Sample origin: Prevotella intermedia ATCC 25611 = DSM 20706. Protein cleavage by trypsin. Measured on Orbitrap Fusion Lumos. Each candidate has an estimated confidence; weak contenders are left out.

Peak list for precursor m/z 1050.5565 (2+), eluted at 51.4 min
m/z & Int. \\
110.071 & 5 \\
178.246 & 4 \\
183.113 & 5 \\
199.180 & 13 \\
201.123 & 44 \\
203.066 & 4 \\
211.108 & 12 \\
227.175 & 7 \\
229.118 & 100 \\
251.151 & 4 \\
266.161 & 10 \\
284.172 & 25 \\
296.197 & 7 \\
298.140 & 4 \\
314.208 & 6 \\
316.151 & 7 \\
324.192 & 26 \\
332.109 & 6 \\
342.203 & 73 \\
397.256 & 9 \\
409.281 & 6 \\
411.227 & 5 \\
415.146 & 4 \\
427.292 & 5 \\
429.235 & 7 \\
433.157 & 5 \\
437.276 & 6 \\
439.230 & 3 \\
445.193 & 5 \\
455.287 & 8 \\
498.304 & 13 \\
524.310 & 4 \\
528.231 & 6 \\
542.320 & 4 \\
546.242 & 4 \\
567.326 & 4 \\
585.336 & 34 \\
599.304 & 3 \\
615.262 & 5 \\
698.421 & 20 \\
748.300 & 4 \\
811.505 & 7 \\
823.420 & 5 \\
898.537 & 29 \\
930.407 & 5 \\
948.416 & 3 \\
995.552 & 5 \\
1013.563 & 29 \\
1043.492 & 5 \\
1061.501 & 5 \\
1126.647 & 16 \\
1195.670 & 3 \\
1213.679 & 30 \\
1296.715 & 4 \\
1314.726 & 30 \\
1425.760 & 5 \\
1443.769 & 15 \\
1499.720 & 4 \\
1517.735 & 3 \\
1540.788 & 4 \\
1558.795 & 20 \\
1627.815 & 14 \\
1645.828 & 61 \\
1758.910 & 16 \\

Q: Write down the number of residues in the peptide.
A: Number of residues: 19.

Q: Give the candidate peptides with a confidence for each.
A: EVLISDETSLDSLLSTLHK
Confidence in the match: secure, 99%
Other contenders: none close

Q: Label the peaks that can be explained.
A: 110.071 [imm. H], 199.180 [internal-LI-CO], 201.123 [a2], 203.066 [internal-SD], 211.108 [b2-H2O], 227.175 [internal-LI], 229.118 [b2], 251.151 [internal-LH], 266.161 [y2-H2O], 284.172 [y2], 298.140 [internal-ISD-H2O], 314.208 [a3], 316.151 [internal-ISD], 324.192 [b3-H2O], 332.109 [internal-SDE], 342.203 [b3], 397.256 [y3], 427.292 [a4], 429.235 [internal-LISD], 433.157 [internal-SDET], 437.276 [b4-H2O], 439.230 [internal-STLH], 445.193 [internal-ISDE], 455.287 [b4], 498.304 [y4], 524.310 [b5-H2O], 542.320 [b5], 567.326 [y5-H2O], 585.336 [y5], 698.421 [y6], 811.505 [y7], 823.420 [y15^2], 898.537 [y8], 995.552 [y9-H2O], 1013.563 [y9], 1126.647 [y10], 1195.670 [y11-H2O], 1213.679 [y11], 1296.715 [y12-H2O], 1314.726 [y12], 1425.760 [y13-H2O], 1443.769 [y13], 1540.788 [y14-H2O], 1558.795 [y14], 1627.815 [y15-H2O], 1645.828 [y15], 1758.910 [y16]

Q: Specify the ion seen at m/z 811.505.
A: Peak m/z 811.505 -> y7: the last 7 residues (LLSTLHK), charge 1+.

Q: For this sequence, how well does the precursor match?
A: Compared with the calculated m/z (1050.5572), the error amounts to -0.6 ppm.

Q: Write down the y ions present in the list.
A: y2, y3, y4, y5, y6, y7, y8, y9, y10, y11, y12, y13, y14, y15 and y16.

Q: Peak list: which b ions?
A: b2, b3, b4 and b5.